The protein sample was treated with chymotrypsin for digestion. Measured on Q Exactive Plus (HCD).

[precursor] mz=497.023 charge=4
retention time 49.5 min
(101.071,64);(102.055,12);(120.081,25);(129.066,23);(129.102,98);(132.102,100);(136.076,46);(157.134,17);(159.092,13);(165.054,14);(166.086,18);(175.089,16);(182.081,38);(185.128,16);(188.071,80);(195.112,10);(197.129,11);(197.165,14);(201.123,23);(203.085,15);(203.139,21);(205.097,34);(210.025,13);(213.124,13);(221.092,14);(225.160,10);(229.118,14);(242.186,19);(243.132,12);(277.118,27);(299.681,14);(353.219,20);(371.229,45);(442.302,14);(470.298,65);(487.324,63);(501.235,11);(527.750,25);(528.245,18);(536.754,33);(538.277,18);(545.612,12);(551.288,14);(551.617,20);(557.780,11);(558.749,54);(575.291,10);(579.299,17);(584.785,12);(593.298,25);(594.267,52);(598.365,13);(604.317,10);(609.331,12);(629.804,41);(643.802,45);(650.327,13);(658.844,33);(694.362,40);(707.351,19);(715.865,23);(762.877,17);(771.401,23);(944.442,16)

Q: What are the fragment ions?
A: [(132.102, "y(1)"), (203.139, "y(2)"), (658.844, "y(11)(2+)"), (694.362, "y(12)(2+)"), (242.186, "b(2)"), (371.229, "b(3)"), (470.298, "b(4)"), (299.681, "b(5)(2+)"), (650.327, "b(11)(2+)"), (707.351, "b(12)(2+)"), (771.401, "b(13)(2+)"), (185.128, "y(2)-H2O"), (225.160, "b(2)-NH3"), (353.219, "b(3)-H2O"), (442.302, "a(4)"), (101.071, "Imm-Q"), (102.055, "Imm-E")]

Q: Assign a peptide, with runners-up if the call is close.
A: KLEVQATDREENKQIAL (99%)

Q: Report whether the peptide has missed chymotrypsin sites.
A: 1; cleavage was missed after L2.

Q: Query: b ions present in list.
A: b2, b3, b4, b5, b11, b12 and b13.

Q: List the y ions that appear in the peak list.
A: y1, y2, y11 and y12.

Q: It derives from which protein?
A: DNA topoisomerase 1 (TOP1, P11387), residues 700 to 716.